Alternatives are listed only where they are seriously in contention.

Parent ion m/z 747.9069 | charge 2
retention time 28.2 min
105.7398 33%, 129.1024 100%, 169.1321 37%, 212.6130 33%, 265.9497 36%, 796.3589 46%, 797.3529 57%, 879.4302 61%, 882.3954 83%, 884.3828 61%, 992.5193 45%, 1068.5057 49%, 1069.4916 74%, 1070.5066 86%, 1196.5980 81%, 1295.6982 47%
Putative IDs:
1) KAVGFINEYLQGR 90%
Modified residues: none
Molecular formula: C68H107N19O19
Theoretical neutral mass: 1493.7991 Da
Precursor error: +0.1 ppm
Backbone bonds with an ion: 4 of 12
Taxon: Eubacterium maltosivorans
Neutral mass: 1493.799 Da
Residues whose order the peaks leave open: K1-A2, G4-F5, N7-R13
Ions assigned:
m/z 1196.5980: y10
m/z 879.4302: y7
m/z 1295.6982: y11
m/z 992.5193: y8

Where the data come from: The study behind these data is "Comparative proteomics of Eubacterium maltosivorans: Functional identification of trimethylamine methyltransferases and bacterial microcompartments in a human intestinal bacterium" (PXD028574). The sample under study is from Eubacterium maltosivorans. Enzyme: trypsin. Acquisition details: instrument Orbitrap Exploris 480, fragmentation HCD.